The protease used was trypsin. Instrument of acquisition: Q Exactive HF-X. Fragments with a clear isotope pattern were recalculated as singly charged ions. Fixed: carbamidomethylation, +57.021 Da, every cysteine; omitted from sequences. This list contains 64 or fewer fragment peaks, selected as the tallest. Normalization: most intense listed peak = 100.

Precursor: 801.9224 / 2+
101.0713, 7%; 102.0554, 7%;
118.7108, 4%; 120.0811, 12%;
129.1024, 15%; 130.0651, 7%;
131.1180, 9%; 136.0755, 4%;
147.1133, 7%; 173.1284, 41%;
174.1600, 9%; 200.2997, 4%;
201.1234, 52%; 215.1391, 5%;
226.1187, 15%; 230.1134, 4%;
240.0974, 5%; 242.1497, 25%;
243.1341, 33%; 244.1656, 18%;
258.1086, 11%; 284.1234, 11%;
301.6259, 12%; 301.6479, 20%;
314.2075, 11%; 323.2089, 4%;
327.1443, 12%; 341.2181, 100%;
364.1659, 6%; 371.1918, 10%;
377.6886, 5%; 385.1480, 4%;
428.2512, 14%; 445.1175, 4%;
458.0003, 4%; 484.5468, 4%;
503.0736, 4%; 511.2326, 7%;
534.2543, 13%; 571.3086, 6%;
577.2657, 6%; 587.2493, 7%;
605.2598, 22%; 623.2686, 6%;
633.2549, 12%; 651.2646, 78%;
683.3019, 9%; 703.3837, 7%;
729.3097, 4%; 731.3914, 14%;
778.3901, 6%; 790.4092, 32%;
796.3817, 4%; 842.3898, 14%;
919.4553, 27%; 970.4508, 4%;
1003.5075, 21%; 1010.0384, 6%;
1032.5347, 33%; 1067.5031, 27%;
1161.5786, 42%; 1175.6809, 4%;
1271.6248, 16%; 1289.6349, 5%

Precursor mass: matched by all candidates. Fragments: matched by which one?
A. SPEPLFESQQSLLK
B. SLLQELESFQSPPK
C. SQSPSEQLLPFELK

SLLQELESFQSPPK (B). Ion types: b and y; matched: 1 for A, 13 for B and 1 for C.

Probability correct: 99%
Identified fragments: 147.1133: y1+, 244.1656: y2+, 341.2181: y3+, 428.2512: y4+, 703.3837: y6+, 790.4092: y7+, 919.4553: y8+, 1032.5347: y9+, 1161.5786: y10+, 1289.6349: y11+, 201.1234: b2+, 314.2075: b3+, 571.3086: b5+, 129.1024: y1-H2O+, 323.2089: y3-H2O+, 1271.6248: y11-H2O+, 173.1284: a2+, 215.1391: int EL-CO, 230.1134: int QE-CO, 240.0974: int QE-H2O, 242.1497: int LQ, 243.1341: int EL, 258.1086: int QE, 371.1918: int LQE, 101.0713: imm. Q, 102.0554: imm. E, 120.0811: imm. F